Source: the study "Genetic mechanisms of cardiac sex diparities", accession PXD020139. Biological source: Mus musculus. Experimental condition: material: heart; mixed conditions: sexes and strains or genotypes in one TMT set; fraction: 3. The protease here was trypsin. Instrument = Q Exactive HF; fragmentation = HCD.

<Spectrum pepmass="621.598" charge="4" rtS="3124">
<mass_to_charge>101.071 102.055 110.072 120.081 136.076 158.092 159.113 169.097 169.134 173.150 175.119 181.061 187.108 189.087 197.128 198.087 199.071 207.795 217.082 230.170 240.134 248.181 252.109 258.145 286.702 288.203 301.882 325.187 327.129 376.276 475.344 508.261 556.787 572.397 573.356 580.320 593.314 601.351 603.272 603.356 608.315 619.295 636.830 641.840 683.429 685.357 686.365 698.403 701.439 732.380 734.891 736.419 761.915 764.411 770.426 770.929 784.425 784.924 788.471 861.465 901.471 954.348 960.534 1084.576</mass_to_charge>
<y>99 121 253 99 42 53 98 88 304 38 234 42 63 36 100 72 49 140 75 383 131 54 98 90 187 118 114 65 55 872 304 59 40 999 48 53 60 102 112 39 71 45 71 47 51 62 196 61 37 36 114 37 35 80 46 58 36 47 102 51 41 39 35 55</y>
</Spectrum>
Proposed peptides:
  VSAVNHYGK(tmt)GEPVQSEPVK(tmt), secure, 99%
Calculated monoisotopic mass: 2482.3586 Da
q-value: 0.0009
From protein: Titin (Ttn, A2ASS6)
Taxon: Mus musculus
Order not shown by the fragments: V1-S2, V4-H6, Y7-E11
Assigned peaks: {"y3+": 572.397, "y1+": 376.276, "intact tag": 230.170, "internal PV-CO": 169.134, "y2+": 475.344, "Imm-H": 110.072, "b11++": 686.365, "y3++": 286.702, "b3-H2O+": 240.134, "Imm-E": 102.055, "b12++": 734.891, "y5+": 788.471, "internal GK(tmt)GE": 601.351, "internal PV": 197.128, "Imm-Q": 101.071, "internal NH": 252.109, "a2+": 159.113, "b3+": 258.145, "b2-H2O+": 169.097, "internal SE": 217.082, "b6+": 608.315, "internal PVQ": 325.187, "b2+": 187.108, "a6+": 580.320, "y4-H2O+": 683.429, "internal SE-H2O": 199.071, "b13++ isotope": 784.924, "Imm-Y": 136.076, "y4+": 701.439, "b13++": 784.425, "internal SE-CO": 189.087}